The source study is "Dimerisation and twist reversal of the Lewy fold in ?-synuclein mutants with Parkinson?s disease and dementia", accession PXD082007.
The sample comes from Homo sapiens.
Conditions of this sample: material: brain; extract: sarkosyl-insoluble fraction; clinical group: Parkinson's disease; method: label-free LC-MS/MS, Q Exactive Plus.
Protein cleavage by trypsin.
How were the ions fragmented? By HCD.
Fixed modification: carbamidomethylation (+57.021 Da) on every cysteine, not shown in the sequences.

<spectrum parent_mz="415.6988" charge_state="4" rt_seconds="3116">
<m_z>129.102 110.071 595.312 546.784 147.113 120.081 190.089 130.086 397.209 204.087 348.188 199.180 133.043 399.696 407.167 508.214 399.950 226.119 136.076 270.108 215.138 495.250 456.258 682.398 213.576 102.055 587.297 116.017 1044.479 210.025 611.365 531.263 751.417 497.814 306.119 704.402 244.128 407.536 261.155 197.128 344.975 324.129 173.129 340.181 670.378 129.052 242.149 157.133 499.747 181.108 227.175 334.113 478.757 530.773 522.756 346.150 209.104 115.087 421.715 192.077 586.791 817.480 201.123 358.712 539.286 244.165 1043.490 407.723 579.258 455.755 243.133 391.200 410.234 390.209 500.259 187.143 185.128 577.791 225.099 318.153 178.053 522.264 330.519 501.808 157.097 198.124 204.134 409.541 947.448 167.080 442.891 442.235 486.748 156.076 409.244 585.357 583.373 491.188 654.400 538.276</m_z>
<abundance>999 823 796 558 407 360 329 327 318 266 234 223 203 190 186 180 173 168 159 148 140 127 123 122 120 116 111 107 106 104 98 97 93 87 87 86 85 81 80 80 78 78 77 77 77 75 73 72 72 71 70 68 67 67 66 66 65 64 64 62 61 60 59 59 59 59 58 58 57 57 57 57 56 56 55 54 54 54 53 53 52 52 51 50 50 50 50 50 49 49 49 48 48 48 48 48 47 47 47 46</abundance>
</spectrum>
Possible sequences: {"M[+15.9949]DAHPPRLFACSNK": "almost certain, 99%"}
Modified residues: oxidation on M1
Molecular formula: C70H110N22O21S2
Precursor mass error: +0.2 ppm
Intensity explained: 53%
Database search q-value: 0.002
Peaks accounted for: 147.113 = y1 | 261.155 = y2 | 348.188 = y3 | 508.214 = y4 | 579.258 = y5 | 546.784 = y9(2+) | 595.312 = y10(2+) | 397.209 = y10(3+) | 442.891 = y11(3+) | 129.102 = y1-H2O | 130.086 = y1-NH3 | 244.128 = y2-NH3 | 491.188 = y4-NH3 | 538.276 = y9-NH3(2+) | 586.791 = y10-NH3(2+) | 270.108 = b3-CH4SO | 407.167 = b4-CH4SO | 324.129 = b6-H2O(2+) | 399.696 = precursor-CH4SO(4+) | 611.365 = internal PPRLF | 682.398 = internal PPRLFA | 110.071 = H immonium | 120.081 = F immonium | 133.043 = C(cam) immonium | 399.950 = precursor-CH4SO(4+) 13C